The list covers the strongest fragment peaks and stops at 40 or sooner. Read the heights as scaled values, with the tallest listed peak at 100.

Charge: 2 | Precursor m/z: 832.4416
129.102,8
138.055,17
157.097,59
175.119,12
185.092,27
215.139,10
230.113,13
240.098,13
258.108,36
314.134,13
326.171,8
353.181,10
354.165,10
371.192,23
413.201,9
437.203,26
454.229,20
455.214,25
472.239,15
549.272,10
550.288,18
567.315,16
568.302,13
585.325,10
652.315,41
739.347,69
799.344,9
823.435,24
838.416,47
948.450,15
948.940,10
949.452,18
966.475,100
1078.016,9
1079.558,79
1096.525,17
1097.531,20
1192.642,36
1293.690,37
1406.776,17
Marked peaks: 157.10 -> internal SP-CO | 175.12 -> y1 | 185.09 -> internal SP | 215.14 -> internal LT | 230.11 -> a2 | 240.10 -> b2-H2O | 258.11 -> b2 | 353.18 -> b3-H2O | 354.17 -> b3-NH3 | 371.19 -> b3 | 454.23 -> b4-H2O | 455.21 -> b4-NH3 | 472.24 -> b4 | 567.32 -> b5-H2O | 568.30 -> b5-NH3 | 585.33 -> b5 | 652.32 -> y5 | 739.35 -> y6 | 823.44 -> parent-H2O++ | 838.42 -> y7 | 949.45 -> y8-NH3 | 966.48 -> y8 | 1079.56 -> y9 | 1192.64 -> y10 | 1293.69 -> y11 | 1406.78 -> y12
ID: QELTLIQVSPHNER [confident, 99%]
Modifications: none
Formula: C71H118N22O24
Calculated mass: 1662.8689 Da
Bonds covered: 9 of 13
Neutral mass: 1662.869 Da
Order not fixed by the main ion series: Q1-E2, P10-E13

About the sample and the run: Species sampled: Dicentrarchus labrax. The enzyme used for digestion was trypsin. Instrument | Orbitrap Exploris 480.